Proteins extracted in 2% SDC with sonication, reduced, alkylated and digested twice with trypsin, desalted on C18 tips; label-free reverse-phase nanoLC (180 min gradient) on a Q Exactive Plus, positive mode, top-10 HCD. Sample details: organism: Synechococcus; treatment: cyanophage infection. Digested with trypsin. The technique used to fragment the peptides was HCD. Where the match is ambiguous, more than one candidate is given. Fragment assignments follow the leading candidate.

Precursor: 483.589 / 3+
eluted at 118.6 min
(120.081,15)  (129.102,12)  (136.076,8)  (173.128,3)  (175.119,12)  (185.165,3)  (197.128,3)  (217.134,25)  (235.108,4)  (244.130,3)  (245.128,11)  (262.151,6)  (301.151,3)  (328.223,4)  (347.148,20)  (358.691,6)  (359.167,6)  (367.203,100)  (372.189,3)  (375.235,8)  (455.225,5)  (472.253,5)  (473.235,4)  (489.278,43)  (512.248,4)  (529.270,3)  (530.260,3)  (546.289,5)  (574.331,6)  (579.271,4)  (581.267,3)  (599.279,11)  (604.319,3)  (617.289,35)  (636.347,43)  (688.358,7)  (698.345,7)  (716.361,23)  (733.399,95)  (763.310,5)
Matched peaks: 175.119 y1; 262.151 y2; 375.235 y3; 489.278 y4; 636.347 y5; 733.399 y6; 367.203 y6(2+); 244.130 b2; 301.151 b3; 372.189 b4; 473.235 b5; 617.289 b7; 716.361 b8; 245.128 y2-NH3; 472.253 y4-NH3; 358.691 y6-NH3(2+); 455.225 b5-H2O; 599.279 b7-H2O; 698.345 b8-H2O; 688.358 a8; 197.128 int VP; 120.081 imm. F
Top candidate: DKGATSGVPFNLSR (prob. 0.98)
Modified residues: none | Elemental formula: C62H101N19O21 | Calculated monoisotopic mass: 1447.7419 Da | Matched intensity: 79% | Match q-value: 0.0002 | Neutral mass: 1447.745 Da